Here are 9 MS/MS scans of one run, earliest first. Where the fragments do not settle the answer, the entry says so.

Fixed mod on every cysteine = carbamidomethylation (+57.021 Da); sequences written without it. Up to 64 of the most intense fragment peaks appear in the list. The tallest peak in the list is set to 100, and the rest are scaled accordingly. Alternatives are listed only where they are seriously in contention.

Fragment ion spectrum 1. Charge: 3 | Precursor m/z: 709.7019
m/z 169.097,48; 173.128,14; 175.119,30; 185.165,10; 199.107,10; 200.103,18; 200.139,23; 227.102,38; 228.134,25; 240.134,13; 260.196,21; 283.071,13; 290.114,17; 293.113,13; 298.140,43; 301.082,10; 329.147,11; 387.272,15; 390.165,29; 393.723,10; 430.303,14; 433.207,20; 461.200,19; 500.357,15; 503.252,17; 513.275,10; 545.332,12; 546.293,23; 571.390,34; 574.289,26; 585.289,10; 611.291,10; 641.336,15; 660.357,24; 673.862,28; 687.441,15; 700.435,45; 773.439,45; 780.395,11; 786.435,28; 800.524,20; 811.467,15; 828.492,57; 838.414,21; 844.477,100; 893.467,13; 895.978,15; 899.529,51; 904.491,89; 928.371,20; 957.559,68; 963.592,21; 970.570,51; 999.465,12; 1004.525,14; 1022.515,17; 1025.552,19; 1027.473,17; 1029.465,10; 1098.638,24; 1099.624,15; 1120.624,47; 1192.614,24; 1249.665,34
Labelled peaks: {"175.119": "y1 +R", "387.272": "y3 +LV", "500.357": "y4 +L", "571.390": "y5 +A", "700.435": "y6 +E", "828.492": "y7 +Q", "899.529": "y8 +A", "970.570": "y9 +A", "1098.638": "y10 +Q", "904.491": "y17(2+)", "1029.465": "b9", "811.467": "y7-NH3", "895.978": "y17-NH3(2+)", "1004.525": "y18-H2O(2+)", "329.147": "AQE internal"}
Proposed peptide: TW[Dioxidation]GGRPENVQAAQEALLVR
P(correct): 85%
Formula: C91H147N29O30; Precursor mass error: -1.4 ppm; Intensity explained: 30%; Order taken from the database: T1-W2, G3-V9, L17-V18

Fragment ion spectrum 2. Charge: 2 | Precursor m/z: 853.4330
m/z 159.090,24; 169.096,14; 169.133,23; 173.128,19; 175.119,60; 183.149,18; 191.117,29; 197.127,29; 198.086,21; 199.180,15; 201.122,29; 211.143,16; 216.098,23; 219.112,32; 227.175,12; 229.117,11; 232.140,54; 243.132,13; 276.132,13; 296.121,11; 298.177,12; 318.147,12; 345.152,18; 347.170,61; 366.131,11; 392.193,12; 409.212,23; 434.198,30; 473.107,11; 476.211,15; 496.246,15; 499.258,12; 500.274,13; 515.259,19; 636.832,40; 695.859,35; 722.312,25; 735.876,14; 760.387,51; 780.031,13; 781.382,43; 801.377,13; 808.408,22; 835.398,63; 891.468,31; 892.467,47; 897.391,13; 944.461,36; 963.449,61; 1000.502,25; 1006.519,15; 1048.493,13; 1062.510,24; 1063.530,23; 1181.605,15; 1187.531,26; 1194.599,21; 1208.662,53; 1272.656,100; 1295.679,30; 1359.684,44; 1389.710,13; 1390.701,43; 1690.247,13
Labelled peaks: {"175.119": "y1 +R", "232.140": "y2 +G", "476.211": "y4 +EN[Deamidated]", "722.312": "y6 +M[Oxidation]V", "835.398": "y7 +L", "963.449": "y8 +Q", "1062.510": "y9 +V", "1272.656": "y11 +PL", "636.832": "y11(2+)", "219.112": "b2 +AF", "347.170": "b3 +Q", "434.198": "b4 +S", "1359.684": "b12", "1208.662": "y11-CH4SO", "735.876": "y13-NH3(2+)", "191.117": "a2", "298.177": "SPL internal"}
Proposed peptide: AFQSPLVQLM[Oxidation]VEN[Deamidated]GR
P(correct): 95%
Formula: C74H120N20O24S; Precursor mass error: +0.6 ppm; Intensity explained: 42%; Order taken from the database: A1-F2, P5-L6, M10-V11

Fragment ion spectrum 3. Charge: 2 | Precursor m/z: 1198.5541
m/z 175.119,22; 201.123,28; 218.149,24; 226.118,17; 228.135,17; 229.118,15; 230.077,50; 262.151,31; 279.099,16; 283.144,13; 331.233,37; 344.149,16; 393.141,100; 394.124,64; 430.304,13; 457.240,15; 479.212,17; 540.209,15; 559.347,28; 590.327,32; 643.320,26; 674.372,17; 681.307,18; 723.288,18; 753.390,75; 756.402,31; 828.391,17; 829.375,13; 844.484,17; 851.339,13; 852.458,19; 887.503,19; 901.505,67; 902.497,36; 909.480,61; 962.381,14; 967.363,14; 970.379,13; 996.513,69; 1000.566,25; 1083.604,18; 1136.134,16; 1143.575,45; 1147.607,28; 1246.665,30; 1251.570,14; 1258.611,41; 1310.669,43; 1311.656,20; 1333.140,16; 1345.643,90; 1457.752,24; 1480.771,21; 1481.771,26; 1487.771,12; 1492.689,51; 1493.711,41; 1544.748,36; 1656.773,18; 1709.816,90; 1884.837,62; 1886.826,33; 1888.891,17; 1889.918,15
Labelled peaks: {"218.149": "y2 +AK", "331.233": "y3 +I", "430.304": "y4 +V", "559.347": "y5 +E", "674.372": "y6 +D", "844.484": "y8 +GI", "901.505": "y9 +G", "1000.566": "y10 +V", "1147.607": "y11 +M[Oxidation]", "1310.669": "y12 +Y", "1457.752": "y13 +F", "1544.748": "y14 +S", "1888.891": "y17 +SEQ", "279.099": "b2 +YD", "394.124": "b3 +D", "723.288": "b6 +LSE", "851.339": "b7 +Q", "201.123": "y2-NH3", "1083.604": "y11-CH4SO", "1246.665": "y12-CH4SO", "1480.771": "y14-CH4SO", "828.391": "y15-NH3(2+)", "228.135": "GGI internal", "344.149": "DDL internal", "1481.771": "y14-CH4SO M+1"}
Proposed peptide: YDDLSEQSFYM[Oxidation]VGGIDEVIAK isolated at M+1
P(correct): 99%
Formula: C106H159N23O38S; Intensity explained: 34%; Order taken from the database: Y1-D2, S5-E6, G14-I15, A20-K21

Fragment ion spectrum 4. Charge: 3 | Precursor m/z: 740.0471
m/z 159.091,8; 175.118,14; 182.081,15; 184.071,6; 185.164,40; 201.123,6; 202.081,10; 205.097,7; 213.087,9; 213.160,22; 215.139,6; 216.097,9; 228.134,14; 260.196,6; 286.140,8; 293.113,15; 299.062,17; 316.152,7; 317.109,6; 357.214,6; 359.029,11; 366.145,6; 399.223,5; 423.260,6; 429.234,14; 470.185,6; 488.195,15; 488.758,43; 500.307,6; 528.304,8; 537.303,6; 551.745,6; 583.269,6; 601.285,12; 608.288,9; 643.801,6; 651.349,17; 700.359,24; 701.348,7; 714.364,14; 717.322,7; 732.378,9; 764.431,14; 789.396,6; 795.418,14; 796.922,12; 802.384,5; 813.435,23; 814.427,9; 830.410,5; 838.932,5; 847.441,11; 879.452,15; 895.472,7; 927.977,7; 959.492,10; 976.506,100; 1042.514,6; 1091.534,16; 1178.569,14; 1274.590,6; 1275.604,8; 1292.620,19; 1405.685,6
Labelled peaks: none
Proposed peptide: unassigned

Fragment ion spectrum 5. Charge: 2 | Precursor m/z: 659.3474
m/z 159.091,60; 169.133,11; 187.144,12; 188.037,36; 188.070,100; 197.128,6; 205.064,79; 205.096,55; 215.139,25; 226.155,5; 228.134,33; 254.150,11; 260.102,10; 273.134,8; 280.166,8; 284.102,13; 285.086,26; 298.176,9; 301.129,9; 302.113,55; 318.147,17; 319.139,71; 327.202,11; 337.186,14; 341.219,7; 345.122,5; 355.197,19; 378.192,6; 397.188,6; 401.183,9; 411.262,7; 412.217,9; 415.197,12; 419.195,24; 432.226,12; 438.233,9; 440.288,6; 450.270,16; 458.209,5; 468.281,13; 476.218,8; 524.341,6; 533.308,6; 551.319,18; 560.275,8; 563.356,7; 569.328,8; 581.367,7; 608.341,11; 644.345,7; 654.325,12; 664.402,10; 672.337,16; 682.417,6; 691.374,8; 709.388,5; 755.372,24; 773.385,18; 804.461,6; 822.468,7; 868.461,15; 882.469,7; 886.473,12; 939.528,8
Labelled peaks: {"205.096": "y1 +W", "319.139": "y2 +N", "432.226": "y3 +L", "205.064": "b2 +GM[Oxidation]", "318.147": "b3 +L", "419.195": "b4 +T", "476.218": "b5 +G", "672.337": "b7 +PV", "773.385": "b8 +T", "886.473": "b9 +I", "301.129": "y2-H2O", "302.113": "y2-NH3", "415.197": "y3-NH3", "882.469": "y8-NH3", "254.150": "b3-CH4SO", "355.197": "b4-CH4SO", "401.183": "b4-H2O", "412.217": "b5-CH4SO", "458.209": "b5-H2O", "608.341": "b7-CH4SO", "654.325": "b7-H2O", "709.388": "b8-CH4SO", "755.372": "b8-H2O", "822.468": "b9-CH4SO", "868.461": "b9-H2O", "644.345": "a7", "169.133": "PV-CO internal", "187.144": "LT-CO internal", "197.128": "PV internal", "215.139": "LT internal", "228.134": "LN internal", "280.166": "PVT-H2O internal", "298.176": "PVT internal", "341.219": "ILN internal", "411.262": "PVTI internal", "524.341": "PVTIL internal", "159.091": "Imm-W"}
Proposed peptide: GM[Oxidation]LTGPVTILNW
P(correct): 99%
Formula: C60H96N14O17S; Precursor mass error: +0.3 ppm; Intensity explained: 66%; Order taken from the database: G1-M2, P6-V7

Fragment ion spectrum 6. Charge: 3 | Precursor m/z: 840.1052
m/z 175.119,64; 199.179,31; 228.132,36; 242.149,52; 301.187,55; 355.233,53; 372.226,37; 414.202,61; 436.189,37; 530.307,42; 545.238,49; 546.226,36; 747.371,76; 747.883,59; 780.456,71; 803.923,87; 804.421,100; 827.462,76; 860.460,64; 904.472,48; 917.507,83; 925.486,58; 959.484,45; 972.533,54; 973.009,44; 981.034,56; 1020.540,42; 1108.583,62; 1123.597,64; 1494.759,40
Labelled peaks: {"175.119": "y1 +R", "530.307": "y5", "780.456": "y7 +HI", "1108.583": "y10 +EAQ", "747.371": "y14(2+)", "803.923": "y15(2+) +L", "860.460": "y16(2+) +L", "981.034": "y18(2+) +QL", "1123.597": "y21(2+) +N[Deamidated]GI", "972.533": "y18-NH3(2+)", "242.149": "IQ internal", "355.233": "IQL internal", "804.421": "y15(2+) M+1"}
Proposed peptide: GSQN[Deamidated]GIQLLLGAEQEAQHIVNAAR
P(correct): 65%
Runners-up: GSQNGIQLLLGAEQ[Deamidated]EAQHIVNAAR, probability 15%
Too few site-determining ions to place the modification firmly.

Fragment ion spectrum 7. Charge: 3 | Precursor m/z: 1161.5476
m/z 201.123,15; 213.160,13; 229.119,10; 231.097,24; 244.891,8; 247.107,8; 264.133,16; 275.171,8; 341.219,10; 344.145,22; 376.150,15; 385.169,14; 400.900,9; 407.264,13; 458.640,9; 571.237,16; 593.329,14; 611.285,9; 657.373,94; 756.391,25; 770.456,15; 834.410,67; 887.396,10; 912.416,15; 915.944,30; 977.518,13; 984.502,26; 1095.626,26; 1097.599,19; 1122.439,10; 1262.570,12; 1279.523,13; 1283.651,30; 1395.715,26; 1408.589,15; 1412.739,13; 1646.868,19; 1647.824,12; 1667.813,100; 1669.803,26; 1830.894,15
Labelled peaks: {"407.264": "y3 +FIK", "593.329": "y5 +GE", "756.391": "y6 +Y", "984.502": "y8 +LD", "1283.651": "y11 +GEI", "1667.813": "y15", "834.410": "y15(2+)", "1830.894": "y16 +Y", "915.944": "y16(2+)", "229.119": "b2 +DI", "344.145": "b3 +D", "201.123": "a2", "213.160": "VL internal", "231.097": "TE internal", "341.219": "LVQ internal", "385.169": "PGTE internal", "571.237": "PGTEGE internal"}
Proposed peptide: DIDYKSGDVCGVLVQYPGTEGEILDYGEFIK isolated at M+3
P(correct): 45%
Runners-up: DIDYKSGDVCGVLVQ[Deamidated]YPGTEGEILDYGEFIK isolated at M+2, probability 45%
A deamidated peptide is hard to tell from a heavier isotope of the unmodified one.

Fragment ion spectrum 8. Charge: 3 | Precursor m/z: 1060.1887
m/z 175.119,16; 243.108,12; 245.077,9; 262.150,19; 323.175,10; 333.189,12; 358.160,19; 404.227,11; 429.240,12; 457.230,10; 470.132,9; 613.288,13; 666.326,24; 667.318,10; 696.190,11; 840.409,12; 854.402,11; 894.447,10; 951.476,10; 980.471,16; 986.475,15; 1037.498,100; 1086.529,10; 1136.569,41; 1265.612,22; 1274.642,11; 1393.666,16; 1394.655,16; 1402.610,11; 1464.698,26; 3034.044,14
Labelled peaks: {"175.119": "y1 +R", "262.150": "y2 +S", "333.189": "y3 +A", "404.227": "y4 +A", "666.326": "y6 +FD", "980.471": "y9 +SNI", "1037.498": "y10 +G", "1136.569": "y11 +V", "1265.612": "y12 +E", "1393.666": "y13 +Q", "1464.698": "y14 +A", "245.077": "b2 +ED", "358.160": "b3 +I", "457.230": "b4 +V", "986.475": "b9", "894.447": "y17-H2O(2+)", "613.288": "b6-H2O", "840.409": "b8-H2O", "243.108": "NQ internal"}
Proposed peptide: EDIVSSLNQVESAVNQAQEVGSNIFDAASR isolated at M+1
P(correct): 80%
Runners-up: EDIVSSLNQVESAVNQAQQ[Deamidated]VGSNIFDAASR isolated at M+1, probability 10%

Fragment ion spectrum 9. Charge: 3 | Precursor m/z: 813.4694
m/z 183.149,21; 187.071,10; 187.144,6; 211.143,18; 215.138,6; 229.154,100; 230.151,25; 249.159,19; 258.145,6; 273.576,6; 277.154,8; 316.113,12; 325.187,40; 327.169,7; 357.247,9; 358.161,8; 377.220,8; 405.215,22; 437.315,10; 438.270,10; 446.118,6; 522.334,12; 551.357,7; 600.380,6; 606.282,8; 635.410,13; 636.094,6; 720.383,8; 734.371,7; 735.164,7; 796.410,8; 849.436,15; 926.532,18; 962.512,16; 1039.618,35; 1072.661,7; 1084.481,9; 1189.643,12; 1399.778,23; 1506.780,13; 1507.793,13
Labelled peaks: {"229.154": "y2 +PL", "357.247": "y3 +K", "720.383": "y6 +DFT", "849.436": "y7 +E", "962.512": "y8 +L", "1189.643": "y10 +NI", "1399.778": "y12 +PI", "277.154": "b2 +YI", "405.215": "b3 +Q", "926.532": "b8", "1039.618": "b9 +L", "211.143": "y2-H2O", "796.410": "b7-NH3", "249.159": "a2", "377.220": "a3", "230.151": "TK internal", "325.187": "PIN internal", "358.161": "LED internal", "438.270": "LPIN internal", "551.357": "PINIL internal", "635.410": "PTPILL internal"}
Proposed peptide: YIQPTPILLPINILEDFTKPL
P(correct): 99%
Formula: C118H188N24O31; Precursor mass error: -0.4 ppm; Intensity explained: 70%; Protein match: ATP synthase subunit a, chloroplastic (atpI, Q3C1H1); Residues: 164-184; Order taken from the database: Y1-I2, P4-L8, P10-I11, N12-I13, D16-T18, P20-L21

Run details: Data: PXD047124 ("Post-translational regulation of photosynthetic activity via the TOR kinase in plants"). Sample source (organism): Nicotiana benthamiana. Recorded for this sample: material: leaf; treatment: biotin labelling; time: 30 min; extract: streptavidin enrichment of biotinylated proteins. Proteins were proteolysed with trypsin. Instrument and fragmentation method: Q Exactive, HCD.